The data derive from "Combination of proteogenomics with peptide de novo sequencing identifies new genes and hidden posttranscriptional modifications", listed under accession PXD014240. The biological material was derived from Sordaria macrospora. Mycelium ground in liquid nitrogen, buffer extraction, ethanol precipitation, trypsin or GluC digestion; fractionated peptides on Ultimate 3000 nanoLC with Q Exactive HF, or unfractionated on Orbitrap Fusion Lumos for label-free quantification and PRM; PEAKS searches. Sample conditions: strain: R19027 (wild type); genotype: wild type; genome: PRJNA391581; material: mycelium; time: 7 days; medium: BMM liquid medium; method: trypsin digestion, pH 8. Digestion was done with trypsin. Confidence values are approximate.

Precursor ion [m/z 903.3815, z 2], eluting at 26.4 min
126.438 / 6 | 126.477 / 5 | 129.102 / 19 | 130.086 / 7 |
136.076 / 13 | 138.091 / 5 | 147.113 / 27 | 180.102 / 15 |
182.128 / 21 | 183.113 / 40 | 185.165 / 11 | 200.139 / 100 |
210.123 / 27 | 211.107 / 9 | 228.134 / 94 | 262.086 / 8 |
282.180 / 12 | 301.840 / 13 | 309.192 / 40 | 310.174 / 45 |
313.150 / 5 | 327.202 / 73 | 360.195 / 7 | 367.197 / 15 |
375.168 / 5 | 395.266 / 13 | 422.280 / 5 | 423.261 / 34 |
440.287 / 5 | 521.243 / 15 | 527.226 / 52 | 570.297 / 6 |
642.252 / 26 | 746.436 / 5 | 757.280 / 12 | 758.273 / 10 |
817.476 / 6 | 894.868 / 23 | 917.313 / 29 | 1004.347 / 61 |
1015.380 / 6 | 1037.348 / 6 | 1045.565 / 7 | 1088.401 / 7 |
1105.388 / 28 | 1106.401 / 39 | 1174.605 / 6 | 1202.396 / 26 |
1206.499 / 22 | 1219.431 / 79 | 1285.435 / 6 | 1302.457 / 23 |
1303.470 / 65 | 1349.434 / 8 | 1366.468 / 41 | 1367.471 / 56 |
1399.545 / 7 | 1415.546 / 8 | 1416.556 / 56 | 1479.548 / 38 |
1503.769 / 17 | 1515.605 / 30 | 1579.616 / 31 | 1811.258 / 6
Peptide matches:
  QVVIM(ox)NTSC(cam)DDC(cam)GYK, probability 99%
Modifications: oxidation on M5, carbamidomethylation on C9 and carbamidomethylation on C12 | Molecular formula: C72H116N20O28S3 | Calculated monoisotopic mass: 1804.7430 Da | Mass error: +3.0 ppm | Explained intensity: 67% | Bonds covered: 13 of 14 | From protein: Zinc finger ZPR1-type domain-containing protein (SMACR_06257, A0A8S8ZHM8) | Location: 348-362 | Protein's organism: Sordaria macrospora | Neutral mass: 1804.748 Da
Peak assignments:
147.113 → y1
310.174 → y2
367.197 → y3
527.226 → y4
642.252 → y5
757.280 → y6
917.313 → y7
1004.347 → y8
1105.388 → y9
1219.431 → y10
1366.468 → y11
1479.548 → y12
228.134 → b2
327.202 → b3
440.287 → b4
129.102 → y1-H2O
130.086 → y1-NH3
1202.396 → y10-NH3
1349.434 → y11-NH3
1415.546 → y12-CH4SO
210.123 → b2-H2O
211.107 → b2-NH3
309.192 → b3-H2O
422.280 → b4-H2O
423.261 → b4-NH3
570.297 → b5-NH3
200.139 → a2
894.868 → parent-NH3^2
262.086 → internal-M(ox)N
360.195 → internal-VIM(ox)
375.168 → internal-IM(ox)N
136.076 → Y immonium
1367.471 → y11 M+1